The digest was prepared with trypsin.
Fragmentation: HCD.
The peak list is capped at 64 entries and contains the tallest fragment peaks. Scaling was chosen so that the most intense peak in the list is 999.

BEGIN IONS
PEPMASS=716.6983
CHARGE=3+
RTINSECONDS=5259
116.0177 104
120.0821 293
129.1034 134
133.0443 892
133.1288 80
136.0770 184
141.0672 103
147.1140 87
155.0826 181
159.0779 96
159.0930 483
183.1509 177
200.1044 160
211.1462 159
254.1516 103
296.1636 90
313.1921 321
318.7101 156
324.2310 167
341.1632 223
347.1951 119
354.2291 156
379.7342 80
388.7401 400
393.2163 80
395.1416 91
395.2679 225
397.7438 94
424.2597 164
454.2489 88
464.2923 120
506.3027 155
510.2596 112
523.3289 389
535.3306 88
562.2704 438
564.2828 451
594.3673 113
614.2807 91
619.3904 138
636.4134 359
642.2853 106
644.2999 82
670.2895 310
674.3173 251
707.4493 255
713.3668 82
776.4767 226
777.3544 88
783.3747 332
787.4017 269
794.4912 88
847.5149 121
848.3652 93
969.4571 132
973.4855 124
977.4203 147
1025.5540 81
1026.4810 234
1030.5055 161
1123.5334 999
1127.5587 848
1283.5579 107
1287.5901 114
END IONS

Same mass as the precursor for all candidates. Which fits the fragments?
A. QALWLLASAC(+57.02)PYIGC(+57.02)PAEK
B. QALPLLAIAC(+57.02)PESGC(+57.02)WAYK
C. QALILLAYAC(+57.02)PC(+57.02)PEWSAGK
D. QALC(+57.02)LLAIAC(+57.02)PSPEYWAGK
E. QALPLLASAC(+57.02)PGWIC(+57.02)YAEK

Final answer: E, QALPLLASAC(+57.02)PGWIC(+57.02)YAEK. Per candidate, the matched b and y ions number 4 for A, 6 for B, 3 for C, 3 for D and 18 for E.

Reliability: 0.99
Peak identities:
129.10 y1-H2O
133.04 Imm-C(cam)
136.08 Imm-Y
141.07 int(AS-H2O)
147.11 y1
155.08 int(PG)
159.08 int(AS)
159.09 Imm-W
183.15 int(LP-CO)
200.10 b2
211.15 int(LP)
296.16 b3-NH3
313.19 b3
324.23 int(LPL)
341.16 int(PGW)
347.20 y3
393.22 b4-NH3
395.14 int(C(+57.02)YA)
395.27 int(ALPL)
454.25 int(PGWI)
506.30 b5-NH3
510.26 y4
523.33 b5
562.27 y9^2
614.28 int(PGWIC(+57.02))
619.39 b6-NH3
636.41 b6
642.29 y10^2
670.29 y5
707.45 b7
776.48 b8-H2O
783.37 y6
794.49 b8
847.51 b9-H2O
969.46 y7
1025.55 b10
1026.48 y8
1123.53 y9
1283.56 y10